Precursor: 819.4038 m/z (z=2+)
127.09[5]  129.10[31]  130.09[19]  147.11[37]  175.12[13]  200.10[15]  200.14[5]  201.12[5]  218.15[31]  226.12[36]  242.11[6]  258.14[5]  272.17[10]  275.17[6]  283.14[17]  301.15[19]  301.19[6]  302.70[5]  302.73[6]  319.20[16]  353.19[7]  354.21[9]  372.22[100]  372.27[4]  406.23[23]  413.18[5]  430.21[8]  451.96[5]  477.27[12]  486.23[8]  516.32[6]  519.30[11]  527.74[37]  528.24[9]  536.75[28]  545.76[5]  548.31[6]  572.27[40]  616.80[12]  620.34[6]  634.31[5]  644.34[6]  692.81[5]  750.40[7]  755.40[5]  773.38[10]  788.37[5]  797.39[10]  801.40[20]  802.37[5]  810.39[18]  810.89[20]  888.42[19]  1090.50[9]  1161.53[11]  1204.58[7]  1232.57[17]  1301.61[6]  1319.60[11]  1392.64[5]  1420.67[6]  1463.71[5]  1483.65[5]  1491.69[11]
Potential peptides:
  RVTASEEDTTAASTAK, 0.99
Modified residues: none
Elemental formula: C65H112N20O29
Calculated mass: 1636.7904 Da
Error: +1.6 ppm
Explained intensity: 52%
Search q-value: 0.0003
Neutral mass: 1636.793 Da
Order not shown by the fragments: R1-E6
Labelled peaks: {"129.10": "y1-H2O", "130.09": "y1-NH3", "147.11": "y1", "200.14": "y2-H2O", "201.12": "y2-NH3", "218.15": "y2", "301.19": "y3-H2O", "319.20": "y3", "406.23": "y4", "477.27": "y5", "486.23": "b9-H2O^2", "536.75": "b10-H2O^2", "545.76": "b10^2", "548.31": "y6", "572.27": "b11-H2O^2", "616.80": "b12^2", "644.34": "b6", "750.40": "y8", "773.38": "b7", "810.39": "p-H2O^2", "810.89": "p-NH3^2", "888.42": "b8", "1090.50": "b10", "1161.53": "b11", "1204.58": "a12", "1232.57": "b12", "1301.61": "b13-H2O", "1319.60": "b13", "1420.67": "b14", "1463.71": "y15-H2O", "1491.69": "b15"}

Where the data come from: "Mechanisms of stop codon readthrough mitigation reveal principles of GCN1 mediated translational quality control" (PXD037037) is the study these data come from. The study's record names Caenorhabditis elegans and Homo sapiens. Proteins were cut into peptides with trypsin. The instrument in this experiment was Q Exactive HF; ions were fragmented by HCD.